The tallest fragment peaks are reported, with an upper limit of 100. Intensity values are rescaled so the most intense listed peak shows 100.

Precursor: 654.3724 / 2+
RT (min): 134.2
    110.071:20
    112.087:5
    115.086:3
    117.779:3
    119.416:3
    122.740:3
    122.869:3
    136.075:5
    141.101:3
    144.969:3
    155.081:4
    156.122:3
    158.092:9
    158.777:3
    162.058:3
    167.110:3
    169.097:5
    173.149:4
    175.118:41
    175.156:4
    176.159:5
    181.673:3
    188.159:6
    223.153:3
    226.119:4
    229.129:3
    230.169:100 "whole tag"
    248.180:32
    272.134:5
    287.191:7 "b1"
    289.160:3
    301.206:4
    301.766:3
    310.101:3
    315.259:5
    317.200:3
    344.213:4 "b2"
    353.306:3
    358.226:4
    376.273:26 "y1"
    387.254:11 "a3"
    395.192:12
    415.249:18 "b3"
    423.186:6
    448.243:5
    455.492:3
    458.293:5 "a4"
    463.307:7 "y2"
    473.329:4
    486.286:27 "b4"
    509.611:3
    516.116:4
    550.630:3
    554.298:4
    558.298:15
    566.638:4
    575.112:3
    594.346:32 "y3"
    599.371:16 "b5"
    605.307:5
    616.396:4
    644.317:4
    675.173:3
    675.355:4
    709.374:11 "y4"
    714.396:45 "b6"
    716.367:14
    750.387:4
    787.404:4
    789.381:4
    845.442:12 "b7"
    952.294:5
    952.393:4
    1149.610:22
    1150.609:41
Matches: {"[TMT6plex]-GGAALDMSK[TMT6plex]": "secure"}
Error: -1.4 ppm
Backbone bonds with an ion: 8 of 8

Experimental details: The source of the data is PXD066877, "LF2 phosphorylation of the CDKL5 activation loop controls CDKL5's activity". The biological material was derived from Chlamydomonas reinhardtii. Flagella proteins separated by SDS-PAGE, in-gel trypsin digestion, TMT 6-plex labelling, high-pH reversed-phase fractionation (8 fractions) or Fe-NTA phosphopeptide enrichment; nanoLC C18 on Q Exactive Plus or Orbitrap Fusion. Conditions of this sample: method: TMT 6-plex, Q Exactive Plus. The digesting enzyme was trypsin. Fragmentation by HCD.